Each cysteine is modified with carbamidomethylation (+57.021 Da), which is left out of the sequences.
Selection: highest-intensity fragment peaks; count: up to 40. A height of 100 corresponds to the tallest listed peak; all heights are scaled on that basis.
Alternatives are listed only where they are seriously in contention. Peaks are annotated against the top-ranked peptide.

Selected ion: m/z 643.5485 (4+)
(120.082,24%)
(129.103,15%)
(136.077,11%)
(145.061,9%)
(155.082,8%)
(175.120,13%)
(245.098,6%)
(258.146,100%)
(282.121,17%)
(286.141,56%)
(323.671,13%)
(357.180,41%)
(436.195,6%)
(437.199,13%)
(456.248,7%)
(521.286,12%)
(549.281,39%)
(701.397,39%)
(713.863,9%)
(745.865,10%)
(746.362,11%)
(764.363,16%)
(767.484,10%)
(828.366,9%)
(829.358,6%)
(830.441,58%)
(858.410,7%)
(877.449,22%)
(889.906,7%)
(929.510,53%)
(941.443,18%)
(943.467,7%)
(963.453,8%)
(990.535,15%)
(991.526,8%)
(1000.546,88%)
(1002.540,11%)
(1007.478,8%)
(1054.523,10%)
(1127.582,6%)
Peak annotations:
| m/z | ion |
|---|---|
| 175.120 | y1 |
| 828.366 | y6 |
| 941.443 | y7 |
| 1054.523 | y8 |
| 745.865 | y12 2+ |
| 889.906 | y15 2+ |
| 145.061 | b2 |
| 282.121 | b3 |
| 436.195 | b5 |
| 549.281 | b6 |
| 323.671 | b7 2+ |
| 764.363 | y6-CH4SO |
| 877.449 | y7-CH4SO |
| 990.535 | y8-CH4SO |
| 1127.582 | y9-CH4SO |
| 713.863 | y12-CH4SO 2+ |
| 521.286 | a6 |
| 136.077 | Imm-Y |
| 746.362 | y12 2+ iso1 |
Best hit: SGHPGLPM[Oxidation]GCAPMAHILYDEVM[Oxidation]R (0.95)
Molecular formula: C109H171N31O33S4 | Mass error: +4.3 ppm | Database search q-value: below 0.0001 | Neutral mass: 2570.165 Da | Order not fixed by the main ion series: S1-G2, P4-G5, G9-A11, P12-H15, Y18-M22

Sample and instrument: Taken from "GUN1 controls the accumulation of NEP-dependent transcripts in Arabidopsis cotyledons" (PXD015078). The sample was sourced from Arabidopsis thaliana. The sample: strain: Col-0; genotype: wild type; material: seedlings (cotyledons); treatment: none (no lincomycin); time: 6 days after sowing; extract: soluble protein fraction. Proteins were subjected to digestion with trypsin. Instrument | Q Exactive.